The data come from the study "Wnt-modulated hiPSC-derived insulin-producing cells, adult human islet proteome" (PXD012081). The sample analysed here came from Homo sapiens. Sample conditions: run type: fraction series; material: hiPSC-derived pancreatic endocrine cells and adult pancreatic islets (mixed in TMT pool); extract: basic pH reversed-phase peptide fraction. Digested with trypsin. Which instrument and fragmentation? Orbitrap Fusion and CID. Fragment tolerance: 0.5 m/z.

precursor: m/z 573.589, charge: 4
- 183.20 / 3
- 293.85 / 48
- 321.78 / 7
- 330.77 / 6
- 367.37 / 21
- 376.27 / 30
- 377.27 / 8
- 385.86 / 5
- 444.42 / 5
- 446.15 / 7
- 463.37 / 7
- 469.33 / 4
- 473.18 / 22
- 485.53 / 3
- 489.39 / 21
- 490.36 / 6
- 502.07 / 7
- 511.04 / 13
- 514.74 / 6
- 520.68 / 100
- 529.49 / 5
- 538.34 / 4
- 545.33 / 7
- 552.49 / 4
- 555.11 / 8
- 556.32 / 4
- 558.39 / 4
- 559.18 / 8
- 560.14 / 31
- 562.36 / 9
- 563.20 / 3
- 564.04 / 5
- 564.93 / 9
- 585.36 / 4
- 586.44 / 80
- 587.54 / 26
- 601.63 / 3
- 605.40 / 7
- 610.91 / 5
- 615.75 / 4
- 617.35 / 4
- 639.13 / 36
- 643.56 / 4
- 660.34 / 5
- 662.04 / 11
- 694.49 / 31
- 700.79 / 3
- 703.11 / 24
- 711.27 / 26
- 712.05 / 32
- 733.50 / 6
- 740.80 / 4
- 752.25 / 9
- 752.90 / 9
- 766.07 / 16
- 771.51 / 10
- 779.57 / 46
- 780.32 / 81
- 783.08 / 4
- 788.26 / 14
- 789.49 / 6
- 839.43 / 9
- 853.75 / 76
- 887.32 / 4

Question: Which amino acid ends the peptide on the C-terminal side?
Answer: Lysine [K].

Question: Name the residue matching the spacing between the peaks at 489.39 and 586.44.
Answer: A difference of 97.05 is observed; it matches proline (P), residue mass 97.05.

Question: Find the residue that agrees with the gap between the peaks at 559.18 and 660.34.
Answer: Observed difference: 101.16. Matching residue: threonine (T). Residue mass: 101.05.

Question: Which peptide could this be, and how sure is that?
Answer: (tmt)-SELTQVQGHLVHFPLK(tmt)
Probability correct: 99%
Not ruled out: none

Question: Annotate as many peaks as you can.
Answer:
- 293.85: y3++
- 367.37: y4++
- 376.27: y1
- 377.27: y1 M+1
- 446.15: b2
- 489.39: y2
- 490.36: y2 M+1
- 520.68: b12+++
- 559.18: b3
- 586.44: y3
- 587.54: y3 M+1
- 605.40: b9++
- 639.13: y9++
- 660.34: b4
- 662.04: b10++
- 703.11: y10++
- 711.27: b11++
- 733.50: y4
- 752.90: y11++
- 780.32: b12++
- 788.26: b5
- 853.75: b13++